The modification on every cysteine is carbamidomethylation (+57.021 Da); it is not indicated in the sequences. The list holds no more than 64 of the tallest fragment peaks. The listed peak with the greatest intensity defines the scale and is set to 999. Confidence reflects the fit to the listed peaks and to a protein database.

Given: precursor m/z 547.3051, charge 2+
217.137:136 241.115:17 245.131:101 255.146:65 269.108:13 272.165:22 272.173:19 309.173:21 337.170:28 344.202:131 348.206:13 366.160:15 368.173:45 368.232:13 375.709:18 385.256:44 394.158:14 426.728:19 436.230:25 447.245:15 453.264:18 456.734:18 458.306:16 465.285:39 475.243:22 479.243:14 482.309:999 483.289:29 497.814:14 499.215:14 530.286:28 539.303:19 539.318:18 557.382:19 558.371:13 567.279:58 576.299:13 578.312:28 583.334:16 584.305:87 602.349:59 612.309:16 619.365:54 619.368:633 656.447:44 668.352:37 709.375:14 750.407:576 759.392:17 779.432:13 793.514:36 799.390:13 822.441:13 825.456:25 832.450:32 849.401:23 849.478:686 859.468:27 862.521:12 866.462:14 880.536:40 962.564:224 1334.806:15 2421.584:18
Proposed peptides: {"MIVMHPLPR": "99%"}
Calculated mass: 1092.5936 Da; Precursor mass error: +1.8 ppm; Share of listed intensity explained: 82%; Bonds covered: 7 of 8; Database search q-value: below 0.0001
Labelled peaks:
217.137 a2
245.131 b2
255.146 y2-NH3
269.108 internal MH
272.173 y2
344.202 b3
348.206 internal HPL
366.160 internal MHP
368.173 internal VMH
368.232 y3-NH3
375.709 y6²⁺
385.256 y3
447.245 a4
465.285 y4-NH3
475.243 b4
479.243 internal MHPL
482.309 y4
584.305 a5
602.349 y5-NH3
612.309 b5
619.368 y5
750.407 y6
822.441 b7
832.450 y7-NH3
849.478 y7
962.564 y8

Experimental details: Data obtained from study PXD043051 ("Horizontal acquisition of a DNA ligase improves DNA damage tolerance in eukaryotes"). The sample was obtained from Adineta vaga. The sample: material: whole animal soluble protein extract. Digestion of the proteins employed trypsin. MS/MS acquired on timsTOF Pro.